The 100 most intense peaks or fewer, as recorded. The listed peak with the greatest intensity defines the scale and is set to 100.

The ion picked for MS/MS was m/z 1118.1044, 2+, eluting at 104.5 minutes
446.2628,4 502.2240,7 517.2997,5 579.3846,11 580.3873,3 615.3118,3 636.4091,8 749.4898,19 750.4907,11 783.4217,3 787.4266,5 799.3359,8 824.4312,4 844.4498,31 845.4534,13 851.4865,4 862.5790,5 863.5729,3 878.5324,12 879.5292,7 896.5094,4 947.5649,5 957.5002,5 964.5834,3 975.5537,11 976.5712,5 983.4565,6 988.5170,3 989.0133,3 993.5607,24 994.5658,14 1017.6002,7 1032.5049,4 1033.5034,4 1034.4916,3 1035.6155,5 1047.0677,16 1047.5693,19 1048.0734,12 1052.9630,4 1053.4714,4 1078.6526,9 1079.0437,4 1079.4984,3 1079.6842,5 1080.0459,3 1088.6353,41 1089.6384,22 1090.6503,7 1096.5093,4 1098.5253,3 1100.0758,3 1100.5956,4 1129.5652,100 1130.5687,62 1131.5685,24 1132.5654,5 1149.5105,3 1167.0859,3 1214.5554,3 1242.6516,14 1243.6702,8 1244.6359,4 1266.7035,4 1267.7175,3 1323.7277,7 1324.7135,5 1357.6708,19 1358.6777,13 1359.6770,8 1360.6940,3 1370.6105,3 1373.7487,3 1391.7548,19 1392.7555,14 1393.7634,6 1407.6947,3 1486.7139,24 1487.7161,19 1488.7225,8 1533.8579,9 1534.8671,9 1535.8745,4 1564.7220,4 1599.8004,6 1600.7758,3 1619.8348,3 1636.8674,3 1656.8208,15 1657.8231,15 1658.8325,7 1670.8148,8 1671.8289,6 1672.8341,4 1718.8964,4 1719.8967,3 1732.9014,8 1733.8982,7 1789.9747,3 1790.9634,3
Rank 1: AAPLLLGIEDLPGMGGNVADALK (0.99)
Modifications: none | Monoisotopic mass: 2234.1981 Da | Precursor mass error: -1.7 ppm | Intensity explained: 73% | Bond coverage: 13 of 22 | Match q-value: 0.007 | Precursor neutral mass: 2234.194 Da | Residues whose order the peaks leave open: P3-L6, G13-M14, G16-N17, D20-K23
Interpreted peaks:
  446.2628 y4+
  517.2997 y5+
  787.4266 y8+
  844.4498 y9+
  1032.5049 y11+
  1129.5652 y12+
  1242.6516 y13+
  1357.6708 y14+
  1486.7139 y15+
  1599.8004 y16+
  1656.8208 y17+
  1047.0677 y21++
  579.3846 b6+
  636.4091 b7+
  749.4898 b8+
  878.5324 b9+
  993.5607 b10+
  1391.7548 b14+
  1619.8348 b17+
  1718.8964 b18+
  975.5537 b10-H2O+
  1088.6353 b11-H2O+
  1373.7487 b14-H2O+
  580.3873 b6+ isotope
  750.4907 b8+ isotope
  845.4534 y9+ isotope
  879.5292 b9+ isotope
  994.5658 b10+ isotope
  1033.5034 y11+ isotope
  1047.5693 y21++ isotope
  1048.0734 y21++ 2nd isotope
  1089.6384 b11-H2O+ isotope
  1090.6503 b11-H2O+ 2nd isotope
  1130.5687 y12+ isotope
  1131.5685 y12+ 2nd isotope
  1132.5654 y12+ 3rd isotope
  1358.6777 y14+ isotope
  1359.6770 y14+ 2nd isotope
  1392.7555 b14+ isotope
  1393.7634 b14+ 2nd isotope
  1487.7161 y15+ isotope
  1488.7225 y15+ 2nd isotope
  1657.8231 y17+ isotope
  1658.8325 y17+ 2nd isotope
  1719.8967 b18+ isotope

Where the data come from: Protease for the digest: trypsin. MS/MS on LTQ Orbitrap Velos, fragmentation by CID.